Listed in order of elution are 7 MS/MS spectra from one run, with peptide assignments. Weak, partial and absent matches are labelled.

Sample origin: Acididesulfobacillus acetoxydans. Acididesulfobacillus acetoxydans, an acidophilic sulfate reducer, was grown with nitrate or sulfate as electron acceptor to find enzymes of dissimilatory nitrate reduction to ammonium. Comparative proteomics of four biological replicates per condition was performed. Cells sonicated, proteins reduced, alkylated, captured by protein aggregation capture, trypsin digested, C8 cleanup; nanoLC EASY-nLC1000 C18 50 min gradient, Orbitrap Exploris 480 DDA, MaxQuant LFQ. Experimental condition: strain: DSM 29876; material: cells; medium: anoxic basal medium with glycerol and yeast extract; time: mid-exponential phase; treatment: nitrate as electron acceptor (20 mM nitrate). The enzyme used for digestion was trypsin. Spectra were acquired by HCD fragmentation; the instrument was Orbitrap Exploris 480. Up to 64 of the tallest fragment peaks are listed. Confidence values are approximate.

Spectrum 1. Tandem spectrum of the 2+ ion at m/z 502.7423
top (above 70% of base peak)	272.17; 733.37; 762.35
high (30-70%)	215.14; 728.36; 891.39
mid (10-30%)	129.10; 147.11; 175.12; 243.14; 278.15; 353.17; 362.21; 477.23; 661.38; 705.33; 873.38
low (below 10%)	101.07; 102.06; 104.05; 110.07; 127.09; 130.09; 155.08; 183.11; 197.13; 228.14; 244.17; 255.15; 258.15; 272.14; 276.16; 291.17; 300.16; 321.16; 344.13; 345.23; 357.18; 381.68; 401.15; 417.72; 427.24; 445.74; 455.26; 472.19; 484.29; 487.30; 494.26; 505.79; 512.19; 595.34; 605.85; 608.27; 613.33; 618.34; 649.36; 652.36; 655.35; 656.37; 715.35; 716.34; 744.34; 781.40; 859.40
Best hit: IEGPMDAGSK
Match confidence: very strong
Could also be: nothing close
Chemical formula: C41H69N11O16S
Fragment assignments: imm E = 102.06; imm M = 104.05; internal GP-CO = 127.09; y1-H2O = 129.10; y1-NH3 = 130.09; y1 = 147.11; internal GP = 155.08; a2 = 215.14; b2 = 243.14; y3 = 291.17; b3 = 300.16; internal PMD = 344.13; y7²⁺ = 353.17; y4 = 362.21; y8²⁺ = 381.68; internal GPMD = 401.15; internal PMDAG = 472.19; y5 = 477.23; y6 = 608.27; y7 = 705.33; y8-H2O = 744.34; y8 = 762.35; y9-H2O = 873.38; y9 = 891.39

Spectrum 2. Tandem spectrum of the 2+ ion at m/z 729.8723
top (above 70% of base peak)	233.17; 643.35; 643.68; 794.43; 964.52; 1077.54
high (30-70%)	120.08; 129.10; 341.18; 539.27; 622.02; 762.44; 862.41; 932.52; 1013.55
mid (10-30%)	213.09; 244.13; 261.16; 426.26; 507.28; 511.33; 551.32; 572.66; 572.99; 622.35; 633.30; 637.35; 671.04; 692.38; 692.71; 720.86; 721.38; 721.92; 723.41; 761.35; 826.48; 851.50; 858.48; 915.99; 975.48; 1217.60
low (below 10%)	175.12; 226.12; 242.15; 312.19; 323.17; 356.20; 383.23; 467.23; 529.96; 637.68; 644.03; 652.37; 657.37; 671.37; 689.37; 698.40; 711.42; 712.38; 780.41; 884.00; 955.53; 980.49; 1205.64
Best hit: QLNQLTQSNEQR
Match confidence: strong
Could also be: nothing close
Chemical formula: C58H99N21O23
Fragment assignments: y1 = 175.12; b2 = 242.15; b3 = 356.20; b4-NH3 = 467.23; y5 = 633.30; b6 = 698.40; prec-H2O²⁺ = 720.86; y6 = 761.35; y7 = 862.41; y8 = 975.48; y10 = 1217.60

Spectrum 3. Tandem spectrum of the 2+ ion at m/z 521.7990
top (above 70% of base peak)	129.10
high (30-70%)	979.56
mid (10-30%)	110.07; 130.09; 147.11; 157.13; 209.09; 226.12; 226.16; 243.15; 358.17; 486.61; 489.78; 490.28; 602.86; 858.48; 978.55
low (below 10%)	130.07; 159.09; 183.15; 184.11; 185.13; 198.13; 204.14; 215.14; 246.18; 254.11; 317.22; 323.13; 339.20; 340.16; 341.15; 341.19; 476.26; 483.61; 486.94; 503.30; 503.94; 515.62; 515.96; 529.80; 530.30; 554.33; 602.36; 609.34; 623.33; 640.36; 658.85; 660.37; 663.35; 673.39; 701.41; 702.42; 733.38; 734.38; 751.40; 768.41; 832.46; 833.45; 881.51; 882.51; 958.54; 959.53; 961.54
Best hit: ALGQQEIVGK
Match confidence: strong
Could also be: nothing close
Chemical formula: C45H79N13O15
Fragment assignments: y1-H2O = 129.10; y1-NH3 = 130.09; y1 = 147.11; a2 = 157.13; b2 = 185.13; y2 = 204.14; y6 = 673.39; y8 = 858.48
Further peaks fit a co-eluting peptide: NKDPKPLQHWAVK, 3+, precursor 520.96. Ions: b2 = 243.15; y2 = 246.18; y3 = 317.22; b3 = 358.17; y4 = 503.30; y5 = 640.36; y8 = 978.55

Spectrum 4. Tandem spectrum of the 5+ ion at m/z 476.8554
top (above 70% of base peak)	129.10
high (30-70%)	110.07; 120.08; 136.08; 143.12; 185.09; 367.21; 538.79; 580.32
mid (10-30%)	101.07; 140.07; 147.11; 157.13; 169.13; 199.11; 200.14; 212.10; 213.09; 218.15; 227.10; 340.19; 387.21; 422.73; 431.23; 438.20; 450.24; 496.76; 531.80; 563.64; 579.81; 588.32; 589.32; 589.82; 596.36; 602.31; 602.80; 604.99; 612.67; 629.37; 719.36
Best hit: QTPEIVFKYDPSIEHGAHIAK
Match confidence: strong
Could also be: nothing close
Chemical formula: C109H166N28O32
Fragment assignments: a1 = 101.07; imm H = 110.07; imm F = 120.08; y1-H2O = 129.10; imm Y = 136.08; y1 = 147.11; internal PS = 185.09; internal TP = 199.11; y2-H2O = 200.14; b2-H2O = 212.10; b2-NH3 = 213.09; y2 = 218.15; internal PE = 227.10; internal PEI = 340.19; y7²⁺ = 367.21; y11³⁺ = 387.21; y8-H2O²⁺ = 422.73; b4-H2O = 438.20; y10²⁺ = 531.80; y11²⁺ = 580.32; y6 = 596.36; b10-H2O²⁺ = 602.31; b10-NH3²⁺ = 602.80; y13²⁺ = 719.36

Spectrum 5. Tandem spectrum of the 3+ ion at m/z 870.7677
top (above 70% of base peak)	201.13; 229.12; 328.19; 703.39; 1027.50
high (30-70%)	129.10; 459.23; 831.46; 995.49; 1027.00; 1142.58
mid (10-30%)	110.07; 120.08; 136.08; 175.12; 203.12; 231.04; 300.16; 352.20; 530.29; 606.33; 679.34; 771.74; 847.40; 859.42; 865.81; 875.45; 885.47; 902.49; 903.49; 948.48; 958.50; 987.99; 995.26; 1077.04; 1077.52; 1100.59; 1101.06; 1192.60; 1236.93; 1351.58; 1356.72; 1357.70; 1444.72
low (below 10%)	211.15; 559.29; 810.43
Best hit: DIVMVPLM[+15.9949]HDSPDELAQPFGQVR
Match confidence: strong
Could also be: nothing close
Chemical formula: C114H180N30O36S2
Fragment assignments: imm H = 110.07; imm F = 120.08; y1 = 175.12; a2 = 201.13; internal PL = 211.15; b2 = 229.12; b3 = 328.19; y6²⁺ = 352.20; b4 = 459.23; y6 = 703.39; y7 = 831.46; y8-NH3 = 885.47; y8 = 902.49; y18²⁺ = 1027.00

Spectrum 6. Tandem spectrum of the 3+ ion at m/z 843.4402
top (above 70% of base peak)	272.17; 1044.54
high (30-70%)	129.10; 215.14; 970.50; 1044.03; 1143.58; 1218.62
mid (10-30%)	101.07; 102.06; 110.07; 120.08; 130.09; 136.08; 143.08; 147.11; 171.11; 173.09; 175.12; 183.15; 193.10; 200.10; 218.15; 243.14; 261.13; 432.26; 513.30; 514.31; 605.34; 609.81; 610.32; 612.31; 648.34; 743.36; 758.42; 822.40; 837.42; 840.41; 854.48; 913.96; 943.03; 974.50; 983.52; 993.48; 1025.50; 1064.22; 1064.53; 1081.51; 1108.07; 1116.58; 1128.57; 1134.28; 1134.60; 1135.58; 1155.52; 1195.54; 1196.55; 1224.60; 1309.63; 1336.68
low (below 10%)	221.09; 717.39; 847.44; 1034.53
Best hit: EIAQFIFRPGFSTADTVTDISGR
Match confidence: strong
Could also be: nothing close
Chemical formula: C113H174N30O36
Fragment assignments: imm Q = 101.07; a1 = 102.06; imm F = 120.08; y1 = 175.12; a2 = 215.14; b2 = 243.14; y4 = 432.26; y6 = 648.34; prec-H2O³⁺ = 837.42; y16²⁺ = 840.41; y17²⁺ = 913.96; y18²⁺ = 970.50; y10 = 1034.53; y19²⁺ = 1044.03; y19²⁺ isotope = 1044.54; y20²⁺ = 1108.07; y21-H2O²⁺ = 1134.60; y21²⁺ = 1143.58

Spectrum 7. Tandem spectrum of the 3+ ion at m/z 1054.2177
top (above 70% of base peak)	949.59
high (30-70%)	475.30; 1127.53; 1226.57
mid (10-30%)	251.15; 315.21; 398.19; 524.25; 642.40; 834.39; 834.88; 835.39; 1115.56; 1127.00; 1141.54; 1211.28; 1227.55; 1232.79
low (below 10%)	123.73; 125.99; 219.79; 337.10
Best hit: HLEGSPSQDFQPMNVNFGLLPPLPERIK
Match confidence: weak
Could also be: nothing close
Fragment assignments: b2 = 251.15; y8²⁺ = 475.30; b5 = 524.25; y5 = 642.40; b15²⁺ = 834.39; y8 = 949.59; b11 = 1226.57; y11 = 1232.79